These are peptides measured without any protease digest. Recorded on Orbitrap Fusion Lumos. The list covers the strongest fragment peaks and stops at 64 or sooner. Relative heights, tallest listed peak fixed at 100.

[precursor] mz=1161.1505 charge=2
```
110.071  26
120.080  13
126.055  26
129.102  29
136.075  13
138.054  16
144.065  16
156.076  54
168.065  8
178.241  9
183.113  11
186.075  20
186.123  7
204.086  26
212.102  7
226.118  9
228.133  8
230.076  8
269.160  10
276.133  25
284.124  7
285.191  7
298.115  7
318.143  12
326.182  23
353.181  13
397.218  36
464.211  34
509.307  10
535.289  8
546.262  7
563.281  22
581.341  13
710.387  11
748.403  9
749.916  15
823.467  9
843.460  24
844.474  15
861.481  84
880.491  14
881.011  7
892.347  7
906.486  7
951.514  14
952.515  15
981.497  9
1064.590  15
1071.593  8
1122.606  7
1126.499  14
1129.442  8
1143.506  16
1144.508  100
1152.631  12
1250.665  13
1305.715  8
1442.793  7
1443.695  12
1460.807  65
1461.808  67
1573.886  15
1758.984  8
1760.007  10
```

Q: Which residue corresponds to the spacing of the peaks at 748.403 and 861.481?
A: A difference of 113.078 is observed; it matches leucine or isoleucine (L/I), residue mass 113.084.

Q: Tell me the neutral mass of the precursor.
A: First m/z − 1.00728, then × 2: 2320.286 Da.

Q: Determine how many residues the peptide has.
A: It contains 23 residues.

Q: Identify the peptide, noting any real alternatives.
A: STFQVGKLPLGAAVEIEAIAGLH
How sure: 99%

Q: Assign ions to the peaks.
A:
y(1)	156.076
y(2)	269.160
y(3)	326.182
y(4)	397.218
y(6)	581.341
y(7)	710.387
y(8)	823.467
y(9)	952.515
y(11)	1122.606
y(13)	1250.665
y(15)	1460.807
y(16)	1573.886
y(18)	1758.984
b(4)	464.211
b(5)	563.281
b(7)	748.403
b(8)	861.481
b(15) 2+	749.916
b(18) 2+	906.486
y(15)-H2O	1442.793
b(3)-H2O	318.143
b(5)-NH3	546.262
b(8)-H2O	843.460
a(5)	535.289
prec-NH3 2+	1152.631
int(GK)	186.123
int(QV)	228.133
int(FQ)	276.133
int(VGK)	285.191
int(PLGAAV)	509.307
immonium H	110.071
immonium F	120.080
y(15) isotope	1461.808

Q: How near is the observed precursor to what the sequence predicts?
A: Calculated m/z: 1161.1468; error: +3.2 ppm.

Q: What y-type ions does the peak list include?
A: y1, y2, y3, y4, y6, y7, y8, y9, y11, y13, y15, y16 and y18.

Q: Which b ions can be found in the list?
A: b4, b5, b7, b8, b15 and b18.

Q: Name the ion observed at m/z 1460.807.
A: m/z 1460.807 = y(15); the last 15 residues (PLGAAVEIEAIAGLH), charge 1+.